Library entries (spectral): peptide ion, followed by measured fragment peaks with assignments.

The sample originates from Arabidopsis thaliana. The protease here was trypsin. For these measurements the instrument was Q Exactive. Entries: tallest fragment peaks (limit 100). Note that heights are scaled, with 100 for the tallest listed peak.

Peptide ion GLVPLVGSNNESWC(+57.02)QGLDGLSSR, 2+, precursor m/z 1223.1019
171.114[28%] (b2)
175.119[9%] (y1)
183.150[39%] (PL-CO internal)
211.145[81%] (PL internal)
228.171[9%]
270.181[11%] (b3)
282.219[9%]
310.215[41%] (LVP internal)
349.184[42%] (y3)
367.234[14%] (b4)
452.323[9%] (a5)
480.319[43%] (b5)
519.292[93%] (y5)
579.388[9%] (b6)
634.314[35%] (y6)
706.329[12%]
781.345[9%]
804.423[42%] (y8)
811.393[10%]
915.459[8%] (y9-NH3)
932.485[27%] (y9)
1054.596[69%]
1079.997[14%] (y20-NH3²⁺)
1080.512[9%]
1088.510[67%] (y20²⁺)
1092.511[53%] (y10)
1138.558[8%]
1153.663[11%]
1278.586[26%] (y11)
1292.621[9%]
1365.623[50%] (y12)
1391.723[10%]
1438.781[10%]
1439.812[8%]
1608.705[25%] (y14)
1721.976[11%]
1722.756[9%] (y15)
1809.797[13%] (y16)
1866.827[100%] (y17)
1867.802[79%]
1965.888[12%] (y18)
2176.006[13%] (y20)
2177.066[18%]
2178.011[10%]
Match probability: 99%